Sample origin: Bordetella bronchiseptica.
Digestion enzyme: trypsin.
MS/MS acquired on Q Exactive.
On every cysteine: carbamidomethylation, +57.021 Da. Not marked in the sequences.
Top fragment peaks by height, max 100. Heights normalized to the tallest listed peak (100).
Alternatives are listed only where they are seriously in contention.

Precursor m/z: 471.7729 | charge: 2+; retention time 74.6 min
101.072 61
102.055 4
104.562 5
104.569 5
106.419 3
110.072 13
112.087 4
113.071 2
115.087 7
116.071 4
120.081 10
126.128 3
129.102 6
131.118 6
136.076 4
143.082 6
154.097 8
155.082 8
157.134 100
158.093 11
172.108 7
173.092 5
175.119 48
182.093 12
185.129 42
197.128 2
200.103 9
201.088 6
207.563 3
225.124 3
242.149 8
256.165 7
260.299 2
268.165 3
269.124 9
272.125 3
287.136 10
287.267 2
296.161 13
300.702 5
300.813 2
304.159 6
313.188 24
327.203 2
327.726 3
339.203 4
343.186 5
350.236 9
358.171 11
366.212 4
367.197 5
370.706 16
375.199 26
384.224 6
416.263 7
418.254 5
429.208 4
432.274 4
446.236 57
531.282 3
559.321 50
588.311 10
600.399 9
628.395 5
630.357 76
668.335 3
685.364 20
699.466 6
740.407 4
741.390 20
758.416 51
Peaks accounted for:
175.119 → y1 +R
304.159 → y2 +E
375.199 → y3 +A
446.236 → y4 +A
559.321 → y5 +L
630.357 → y6 +A
758.416 → y7 +Q
185.129 → b2 +AL
313.188 → b3 +Q
384.224 → b4 +A
158.093 → y1-NH3
287.136 → y2-NH3
358.171 → y3-NH3
429.208 → y4-NH3
740.407 → y7-H2O
741.390 → y7-NH3
370.706 → y7-H2O^2
296.161 → b3-NH3
366.212 → b4-H2O
367.197 → b4-NH3
157.134 → a2
115.087 → internal AA-CO
143.082 → internal AA
172.108 → internal QA-CO
173.092 → internal AE-CO
200.103 → internal QA
201.088 → internal AE
242.149 → internal LQ
256.165 → internal ALA
272.125 → internal AAE
327.203 → internal ALAA
101.072 → immonium Q
102.055 → immonium E
112.087 → immonium R-NH3
Possible peptides:
1. ALQALAAER | 0.99
Share of listed intensity explained: 77% | Backbone bonds with an ion: 7 of 8 | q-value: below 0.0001 | Species: Bordetella bronchiseptica | Measured neutral mass: 941.531 Da | Order taken from the database: A1-L2
Another precursor seems to contribute: FRKPVVPGDQLR [z=3] - y3 416.263, b3 432.274, y5 588.311, b5 628.395, y6 685.364